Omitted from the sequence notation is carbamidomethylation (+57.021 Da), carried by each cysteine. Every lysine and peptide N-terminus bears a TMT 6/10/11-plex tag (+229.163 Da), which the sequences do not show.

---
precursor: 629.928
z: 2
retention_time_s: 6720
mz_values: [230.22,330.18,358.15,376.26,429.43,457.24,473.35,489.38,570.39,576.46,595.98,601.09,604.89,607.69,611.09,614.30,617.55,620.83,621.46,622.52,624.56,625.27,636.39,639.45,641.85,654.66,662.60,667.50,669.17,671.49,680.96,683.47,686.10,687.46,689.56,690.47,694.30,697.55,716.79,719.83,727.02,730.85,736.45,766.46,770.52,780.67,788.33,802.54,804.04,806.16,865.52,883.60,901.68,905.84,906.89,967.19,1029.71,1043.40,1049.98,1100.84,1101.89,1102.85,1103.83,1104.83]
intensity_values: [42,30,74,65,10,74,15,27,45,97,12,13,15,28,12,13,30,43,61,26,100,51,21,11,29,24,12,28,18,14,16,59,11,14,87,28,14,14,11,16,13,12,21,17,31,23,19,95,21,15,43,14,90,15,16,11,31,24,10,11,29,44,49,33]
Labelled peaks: 330.18 a(1) | 358.15 b(1) | 376.26 y(1) | 457.24 b(2) | 489.38 y(2) | 570.39 b(3) | 576.46 y(3) | 620.83 precursor-H2O²⁺ | 671.49 y(4)-H2O | 683.47 b(4) | 689.56 y(4) | 690.47 y(4) isotope | 770.52 b(5) | 802.54 y(5) | 883.60 b(6) | 901.68 y(6)
ID: QVLLSLK
Confidence: near certain, 99%
Other possibilities: -
PTMs: only the fixed ones | Chemical formula: C53[13C]8H109N11[15N]2O14 | Monoisotopic mass: 1257.8426 Da | Explained intensity: 44% | Source protein: Chondroitin sulfate proteoglycan 4 (CSPG4, Q6UVK1) | Order taken from the database: none

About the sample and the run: The sample was taken from Homo sapiens. The proteins had been digested by trypsin. Instrument and fragmentation method: Orbitrap Fusion, CID. The fragment scans are low resolution (about ±0.5 m/z).